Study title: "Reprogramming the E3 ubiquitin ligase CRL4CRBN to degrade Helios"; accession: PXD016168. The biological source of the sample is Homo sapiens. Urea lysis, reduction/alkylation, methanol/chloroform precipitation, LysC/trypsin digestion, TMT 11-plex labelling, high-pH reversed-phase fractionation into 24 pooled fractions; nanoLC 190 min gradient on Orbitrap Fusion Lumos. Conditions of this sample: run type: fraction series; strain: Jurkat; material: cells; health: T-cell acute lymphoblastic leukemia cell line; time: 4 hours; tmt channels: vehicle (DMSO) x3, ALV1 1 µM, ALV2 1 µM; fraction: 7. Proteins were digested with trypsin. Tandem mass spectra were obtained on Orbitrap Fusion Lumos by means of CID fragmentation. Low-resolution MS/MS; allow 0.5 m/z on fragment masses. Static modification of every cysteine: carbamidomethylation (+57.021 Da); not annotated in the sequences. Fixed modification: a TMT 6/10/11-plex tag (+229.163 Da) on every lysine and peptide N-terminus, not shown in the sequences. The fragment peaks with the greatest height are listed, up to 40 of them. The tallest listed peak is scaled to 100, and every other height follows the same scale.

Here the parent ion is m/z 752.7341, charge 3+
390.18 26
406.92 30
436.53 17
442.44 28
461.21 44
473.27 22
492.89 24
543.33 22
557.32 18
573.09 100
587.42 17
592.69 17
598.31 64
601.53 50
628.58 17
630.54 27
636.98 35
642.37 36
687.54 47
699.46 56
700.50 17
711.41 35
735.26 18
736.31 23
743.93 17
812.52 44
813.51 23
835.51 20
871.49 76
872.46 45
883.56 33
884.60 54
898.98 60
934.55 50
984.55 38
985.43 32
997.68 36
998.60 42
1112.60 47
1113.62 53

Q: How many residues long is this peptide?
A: Length: 20 residues.

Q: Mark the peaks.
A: 390.18 y4; 461.21 y5 +A; 598.31 y6 +H; 711.41 y7 +L; 871.49 y8 +C; 436.53 y8++; 984.55 y9 +L; 492.89 y9++; 1112.60 y11 +GA; 630.54 y12++ +F; 687.54 y13++ +N; 543.33 b3 +NQA; 642.37 b4 +V; 699.46 b5 +G; 812.52 b6 +L; 883.56 b7 +A; 442.44 b7++; 997.68 b8 +N; 601.53 b10++ +FG; 636.98 b11++ +A; 700.50 b5 isotope; 813.51 b6 isotope; 872.46 y8 isotope

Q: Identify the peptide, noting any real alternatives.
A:
  NQAVGLANFGALCLHAGASR [secure]